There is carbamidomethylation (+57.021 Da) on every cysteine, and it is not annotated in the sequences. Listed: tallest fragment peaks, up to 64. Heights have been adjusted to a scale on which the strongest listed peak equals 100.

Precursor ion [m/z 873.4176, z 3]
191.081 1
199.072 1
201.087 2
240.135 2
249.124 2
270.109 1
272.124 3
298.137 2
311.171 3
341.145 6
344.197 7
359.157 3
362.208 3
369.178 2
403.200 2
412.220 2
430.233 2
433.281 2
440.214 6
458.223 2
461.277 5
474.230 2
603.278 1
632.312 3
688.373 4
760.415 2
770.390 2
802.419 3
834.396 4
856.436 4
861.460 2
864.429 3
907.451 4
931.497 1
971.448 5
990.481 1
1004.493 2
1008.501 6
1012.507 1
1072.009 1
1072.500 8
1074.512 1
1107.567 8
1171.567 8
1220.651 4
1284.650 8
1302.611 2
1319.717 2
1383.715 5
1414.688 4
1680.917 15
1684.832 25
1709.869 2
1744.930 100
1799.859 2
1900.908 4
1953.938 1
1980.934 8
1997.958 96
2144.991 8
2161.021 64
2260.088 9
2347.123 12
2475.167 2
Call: AAESVYPTDNRPQNAMAGIGQASNR
Confidence in the match: probable, 90%
Molecular formula: C107H172N36O39S; Calculated monoisotopic mass: 2617.2303 Da; Intensity explained: 55%; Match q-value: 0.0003; Protein's organism: Streptomyces rimosus; Neutral mass: 2617.231 Da; Residues whose order the peaks leave open: A1-E3, N10-R11, P12-A15, M16-A17, G18-I19, G20-R25
Assigned peaks: 201.087 is AE internal | 272.124 is b3 | 341.145 is b4-18 | 359.157 is b4 | 430.233 is a5 | 440.214 is b5-18 | 458.223 is b5 | 603.278 is b6-18 | 632.312 is y6 | 802.419 is y8 | 856.436 is y9-17 | 990.481 is y19-18^2+ | 1004.493 is y10 | 1072.009 is y20-18^2+ | 1072.500 is y20-17^2+ | 1171.567 is y12-18 | 1414.688 is y14 | 1684.832 is y16 | 1799.859 is y17 | 1900.908 is y18 | 1980.934 is y19-17 | 1997.958 is y19 | 2161.021 is y20 | 2260.088 is y21 | 2347.123 is y22

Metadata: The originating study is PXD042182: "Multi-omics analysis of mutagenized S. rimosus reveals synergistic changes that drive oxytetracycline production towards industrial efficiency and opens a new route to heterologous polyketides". The specimen is from Streptomyces rimosus subsp. rimosus. Sample conditions: material: cells. The proteins had been digested by trypsin. Instrument for these spectra: Q Exactive HF. Charge deconvolution was applied to those fragments whose charge was readable.